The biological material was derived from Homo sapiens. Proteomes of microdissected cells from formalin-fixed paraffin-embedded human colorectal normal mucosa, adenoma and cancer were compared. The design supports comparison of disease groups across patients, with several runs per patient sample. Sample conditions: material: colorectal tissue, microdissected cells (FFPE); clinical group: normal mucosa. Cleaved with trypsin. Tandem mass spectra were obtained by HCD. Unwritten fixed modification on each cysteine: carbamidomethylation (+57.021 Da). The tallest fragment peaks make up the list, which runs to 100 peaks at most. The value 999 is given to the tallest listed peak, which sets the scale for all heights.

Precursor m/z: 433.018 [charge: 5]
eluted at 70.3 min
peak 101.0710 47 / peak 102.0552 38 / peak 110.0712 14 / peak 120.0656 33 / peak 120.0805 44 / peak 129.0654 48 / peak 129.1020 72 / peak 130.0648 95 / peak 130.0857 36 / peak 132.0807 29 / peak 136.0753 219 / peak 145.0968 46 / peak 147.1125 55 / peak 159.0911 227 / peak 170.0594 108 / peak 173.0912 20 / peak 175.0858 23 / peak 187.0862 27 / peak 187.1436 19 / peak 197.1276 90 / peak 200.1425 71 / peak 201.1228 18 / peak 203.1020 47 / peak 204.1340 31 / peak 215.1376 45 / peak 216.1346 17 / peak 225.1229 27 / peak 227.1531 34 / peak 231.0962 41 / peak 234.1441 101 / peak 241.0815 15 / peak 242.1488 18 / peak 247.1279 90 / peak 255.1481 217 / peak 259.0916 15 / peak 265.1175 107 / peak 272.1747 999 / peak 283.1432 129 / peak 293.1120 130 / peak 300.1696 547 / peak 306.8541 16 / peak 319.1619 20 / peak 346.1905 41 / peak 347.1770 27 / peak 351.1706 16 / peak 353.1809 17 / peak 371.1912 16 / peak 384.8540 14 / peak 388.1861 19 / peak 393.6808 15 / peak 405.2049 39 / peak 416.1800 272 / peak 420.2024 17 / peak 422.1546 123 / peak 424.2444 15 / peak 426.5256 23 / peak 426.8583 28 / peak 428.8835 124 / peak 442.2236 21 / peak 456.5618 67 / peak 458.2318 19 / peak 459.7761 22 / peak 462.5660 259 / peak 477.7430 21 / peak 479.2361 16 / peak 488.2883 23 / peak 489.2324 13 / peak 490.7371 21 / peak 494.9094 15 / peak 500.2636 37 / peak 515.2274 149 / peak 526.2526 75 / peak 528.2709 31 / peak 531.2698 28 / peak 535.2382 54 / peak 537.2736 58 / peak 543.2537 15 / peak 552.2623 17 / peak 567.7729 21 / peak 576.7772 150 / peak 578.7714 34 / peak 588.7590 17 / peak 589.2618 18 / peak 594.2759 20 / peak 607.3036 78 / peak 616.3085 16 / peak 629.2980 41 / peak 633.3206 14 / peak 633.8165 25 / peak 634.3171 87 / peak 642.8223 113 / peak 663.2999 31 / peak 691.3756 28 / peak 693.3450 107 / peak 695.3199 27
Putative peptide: YEELQITAGRHGDSVRN[+0.9840]SK (confident)
Cleavages seen: 10 of 18 | Protein's organism: Homo sapiens
Peaks accounted for: imm(Q) (101.0710) | imm(E) (102.0552) | imm(H) (110.0712) | y1-H2O (129.1020) | y1-NH3 (130.0857) | imm(Y) (136.0753) | y1 (147.1125) | y2-H2O (216.1346) | y2 (234.1441) | a2 (265.1175) | b2 (293.1120) | y6^2+ (346.1905) | int. ELQ-H2O (353.1809) | int. ELQ (371.1912) | y11^3+ (405.2049) | b3 (422.1546) | y12^3+ (428.8835) | int. DSVR (458.2318) | y13^3+ (462.5660) | y14^3+ (500.2636) | b4 (535.2382) | y11^2+ (607.3036) | y12-H2O^2+ (633.8165) | y12^2+ (642.8223) | b5 (663.2999) | y6 (691.3756) | y13^2+ (693.3450)